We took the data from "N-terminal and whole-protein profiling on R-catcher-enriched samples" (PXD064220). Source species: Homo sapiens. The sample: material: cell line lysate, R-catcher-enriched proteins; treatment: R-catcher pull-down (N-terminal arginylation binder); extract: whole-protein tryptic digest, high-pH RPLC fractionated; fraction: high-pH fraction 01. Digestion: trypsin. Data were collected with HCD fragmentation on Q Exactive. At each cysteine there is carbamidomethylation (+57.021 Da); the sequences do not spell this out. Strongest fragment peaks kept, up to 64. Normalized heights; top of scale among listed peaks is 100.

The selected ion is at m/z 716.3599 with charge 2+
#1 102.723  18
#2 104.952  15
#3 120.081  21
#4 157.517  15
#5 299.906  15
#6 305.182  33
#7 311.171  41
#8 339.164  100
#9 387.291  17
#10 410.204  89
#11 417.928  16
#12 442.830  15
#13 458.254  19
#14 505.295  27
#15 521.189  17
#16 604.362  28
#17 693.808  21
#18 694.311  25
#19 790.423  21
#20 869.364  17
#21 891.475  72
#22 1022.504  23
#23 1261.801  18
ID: [-17.0265]-QNLAMTGEVSLTGK
Posterior probability: 0.99
Molecular formula: C60H102N16O22S; Theoretical neutral mass: 1430.7075 Da; Precursor mass error: -1.6 ppm; Explained intensity: 63%; Backbone bonds with an ion: 7 of 13; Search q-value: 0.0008; Source protein: Lon protease homolog, mitochondrial (LONP1, P36776); Organism: Homo sapiens; Observed mass: 1430.705 Da; Order not shown by the fragments: Q1-L3, G7-E8, S10-L11, T12-K14
Ions assigned:
ion	m/z
y3	305.182
a3	311.171
b3	339.164
b4	410.204
y5	505.295
y6	604.362
y8	790.423
y9	891.475
y10	1022.504